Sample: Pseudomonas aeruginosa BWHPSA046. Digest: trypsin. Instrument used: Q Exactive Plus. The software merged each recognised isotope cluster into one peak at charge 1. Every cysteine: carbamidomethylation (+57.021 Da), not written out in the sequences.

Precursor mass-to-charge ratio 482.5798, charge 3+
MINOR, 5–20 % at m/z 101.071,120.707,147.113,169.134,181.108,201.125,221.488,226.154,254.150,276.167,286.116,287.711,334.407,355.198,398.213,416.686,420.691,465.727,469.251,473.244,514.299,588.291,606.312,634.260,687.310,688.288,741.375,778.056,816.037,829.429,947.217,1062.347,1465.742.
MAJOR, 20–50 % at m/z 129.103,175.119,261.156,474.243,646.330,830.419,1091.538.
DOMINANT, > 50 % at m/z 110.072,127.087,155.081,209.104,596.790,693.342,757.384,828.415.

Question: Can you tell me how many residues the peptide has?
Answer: Its length is 14 residues.

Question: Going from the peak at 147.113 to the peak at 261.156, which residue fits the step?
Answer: gap=114.043; residue=asparagine (N); residue mass=114.043

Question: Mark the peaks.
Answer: y1 at 147.113 | y2 at 261.156 | y3 at 398.213 | y4 at 469.251 | y5 at 606.312 | y6 at 693.342 | y10 at 1091.538 | y11++ at 596.790 | y12++ at 646.330 | b2 at 155.081 | b3 at 254.150 | b4 at 355.198 | y1-H2O at 129.103 | a2 at 127.087 | a3 at 226.154 | HA-CO internal at 181.108 | VT internal at 201.125 | HA internal at 209.104 | GNN internal at 286.116 | imm(H) at 110.072

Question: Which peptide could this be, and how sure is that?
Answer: GPVTGNNISHAHNK
Posterior probability: 0.99

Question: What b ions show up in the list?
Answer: b2, b3 and b4.

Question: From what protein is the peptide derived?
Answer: Large ribosomal subunit protein bL28 (rpmB, Q9HTN8), residues 11 to 24.